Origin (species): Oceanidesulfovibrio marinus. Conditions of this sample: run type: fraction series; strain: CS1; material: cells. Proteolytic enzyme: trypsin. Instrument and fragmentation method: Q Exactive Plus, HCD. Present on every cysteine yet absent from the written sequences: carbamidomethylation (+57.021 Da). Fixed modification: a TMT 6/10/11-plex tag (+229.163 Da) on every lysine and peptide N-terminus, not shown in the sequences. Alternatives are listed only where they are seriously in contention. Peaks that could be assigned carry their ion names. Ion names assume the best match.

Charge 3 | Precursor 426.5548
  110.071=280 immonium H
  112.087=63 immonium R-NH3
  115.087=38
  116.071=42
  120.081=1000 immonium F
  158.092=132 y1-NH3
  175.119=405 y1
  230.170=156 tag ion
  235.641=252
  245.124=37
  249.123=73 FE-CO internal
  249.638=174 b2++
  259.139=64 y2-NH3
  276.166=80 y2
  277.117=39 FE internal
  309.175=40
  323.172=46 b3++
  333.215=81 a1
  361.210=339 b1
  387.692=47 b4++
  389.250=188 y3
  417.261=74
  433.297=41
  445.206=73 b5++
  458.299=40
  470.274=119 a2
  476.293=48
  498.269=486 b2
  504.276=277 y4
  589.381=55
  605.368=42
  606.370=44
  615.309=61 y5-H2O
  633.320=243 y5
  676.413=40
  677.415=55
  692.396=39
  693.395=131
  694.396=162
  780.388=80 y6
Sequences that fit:
* MHFEDITR, probability 99%
Modified residues: only the fixed ones; Elemental formula: C53[13C]4H89N14[15N]O16S; Calculated monoisotopic mass: 1276.6437 Da; Error: -0.9 ppm; Explained intensity: 79%; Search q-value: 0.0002; Observed mass: 1276.643 Da; Order taken from the database: none